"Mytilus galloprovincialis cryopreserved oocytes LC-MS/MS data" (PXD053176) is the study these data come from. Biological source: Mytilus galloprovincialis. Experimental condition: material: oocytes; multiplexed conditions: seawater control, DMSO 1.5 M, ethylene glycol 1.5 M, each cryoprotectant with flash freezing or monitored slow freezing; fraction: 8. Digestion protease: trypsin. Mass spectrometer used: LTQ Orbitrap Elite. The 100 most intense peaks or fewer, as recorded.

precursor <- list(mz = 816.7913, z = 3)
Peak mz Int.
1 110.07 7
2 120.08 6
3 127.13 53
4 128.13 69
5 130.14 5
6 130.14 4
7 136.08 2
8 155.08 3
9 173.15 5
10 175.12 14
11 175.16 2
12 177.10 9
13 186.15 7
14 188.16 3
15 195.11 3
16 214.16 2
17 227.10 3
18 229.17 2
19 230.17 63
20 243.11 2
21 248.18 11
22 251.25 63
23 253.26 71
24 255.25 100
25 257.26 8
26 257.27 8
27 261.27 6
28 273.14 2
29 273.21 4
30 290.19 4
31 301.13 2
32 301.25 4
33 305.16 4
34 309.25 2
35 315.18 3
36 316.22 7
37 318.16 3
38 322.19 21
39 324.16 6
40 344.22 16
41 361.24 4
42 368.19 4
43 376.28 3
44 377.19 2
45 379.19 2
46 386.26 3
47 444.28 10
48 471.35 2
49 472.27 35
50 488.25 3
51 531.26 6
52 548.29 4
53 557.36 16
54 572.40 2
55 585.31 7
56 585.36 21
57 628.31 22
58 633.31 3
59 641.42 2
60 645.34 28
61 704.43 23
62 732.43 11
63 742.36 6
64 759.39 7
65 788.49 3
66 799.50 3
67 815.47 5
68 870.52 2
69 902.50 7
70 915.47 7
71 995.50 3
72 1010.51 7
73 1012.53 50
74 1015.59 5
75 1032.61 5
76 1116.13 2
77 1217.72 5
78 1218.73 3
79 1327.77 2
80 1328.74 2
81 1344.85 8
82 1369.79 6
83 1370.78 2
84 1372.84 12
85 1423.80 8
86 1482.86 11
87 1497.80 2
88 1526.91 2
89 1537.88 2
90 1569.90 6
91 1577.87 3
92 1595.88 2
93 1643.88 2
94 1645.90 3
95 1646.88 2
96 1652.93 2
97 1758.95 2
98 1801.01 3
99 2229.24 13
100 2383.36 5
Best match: (+229.16)-NQIFM(+15.99)SLK(+229.16)PGVNPPEFR - 99%
Modifications: a TMT 6/10/11-plex tag on the N-terminus, oxidation on M5 and a TMT 6/10/11-plex tag on K8 | Explained intensity: 54% | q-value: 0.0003 | Protein's organism: Mytilus galloprovincialis
Fragment ions:
| m/z | ion |
|---|---|
| 120.08 | imm F |
| 127.13 | reporter ion |
| 128.13 | reporter ion |
| 130.14 | reporter ion |
| 130.14 | reporter ion |
| 175.12 | y1 |
| 230.17 | tag ion |
| 305.16 | y2-NH3 |
| 316.22 | a1 |
| 322.19 | y2 |
| 324.16 | internal PPE |
| 344.22 | b1 |
| 368.19 | internal PGVN |
| 444.28 | a2 |
| 472.27 | b2 |
| 531.26 | y4-NH3 |
| 548.29 | y4 |
| 557.36 | a3 |
| 585.36 | b3 |
| 628.31 | y5-NH3 |
| 645.34 | y5 |
| 704.43 | a4 |
| 732.43 | b4 |
| 742.36 | y6-NH3 |
| 759.39 | y6 |
| 815.47 | b5-CH4SO |
| 902.50 | b6-CH4SO |
| 915.47 | y8 |
| 995.50 | y9-NH3 |
| 1012.53 | y9 |
| 1015.59 | b7-CH4SO |
| 1369.79 | y10 |
| 1372.84 | b8-CH4SO |
| 1526.91 | b10-CH4SO |
| 1569.90 | y12 |